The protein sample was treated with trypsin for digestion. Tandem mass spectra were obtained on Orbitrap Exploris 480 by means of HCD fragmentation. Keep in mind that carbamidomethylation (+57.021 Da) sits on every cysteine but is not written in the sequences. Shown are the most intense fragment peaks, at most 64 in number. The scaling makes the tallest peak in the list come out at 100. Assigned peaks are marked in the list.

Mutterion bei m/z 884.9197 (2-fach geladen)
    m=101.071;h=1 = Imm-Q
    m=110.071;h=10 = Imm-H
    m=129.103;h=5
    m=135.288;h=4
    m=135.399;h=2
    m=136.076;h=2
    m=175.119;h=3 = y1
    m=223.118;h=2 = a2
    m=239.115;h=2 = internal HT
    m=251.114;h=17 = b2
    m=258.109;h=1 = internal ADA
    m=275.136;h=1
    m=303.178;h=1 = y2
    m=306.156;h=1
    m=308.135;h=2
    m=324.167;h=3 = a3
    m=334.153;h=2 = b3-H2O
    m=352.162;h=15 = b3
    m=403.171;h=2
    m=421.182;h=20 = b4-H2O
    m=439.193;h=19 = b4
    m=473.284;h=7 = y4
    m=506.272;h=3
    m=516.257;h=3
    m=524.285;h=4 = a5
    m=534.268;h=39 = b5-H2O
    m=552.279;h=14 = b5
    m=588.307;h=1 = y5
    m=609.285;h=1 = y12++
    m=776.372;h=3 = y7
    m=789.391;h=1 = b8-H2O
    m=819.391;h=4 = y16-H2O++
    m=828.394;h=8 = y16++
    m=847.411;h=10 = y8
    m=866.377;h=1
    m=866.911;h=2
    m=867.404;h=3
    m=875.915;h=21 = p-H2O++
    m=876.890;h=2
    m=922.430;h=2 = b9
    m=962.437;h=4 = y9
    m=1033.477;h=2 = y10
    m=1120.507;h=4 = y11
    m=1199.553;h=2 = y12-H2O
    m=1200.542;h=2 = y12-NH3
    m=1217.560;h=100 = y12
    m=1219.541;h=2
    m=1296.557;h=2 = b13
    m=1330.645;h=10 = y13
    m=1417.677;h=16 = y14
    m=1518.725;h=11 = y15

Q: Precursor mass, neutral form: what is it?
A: Result 1767.825 Da; calc: (m/z − 1.00728) × 2.

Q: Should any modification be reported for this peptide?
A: Yes, the peptide has acetylation on the N-terminus.

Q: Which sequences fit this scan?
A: {"[Acetyl]-AHTSLPSADAGMDAVQR": "99%"}

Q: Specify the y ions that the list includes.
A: y1, y2, y4, y5, y7, y8, y9, y10, y11, y12, y13, y14, y15 and y16.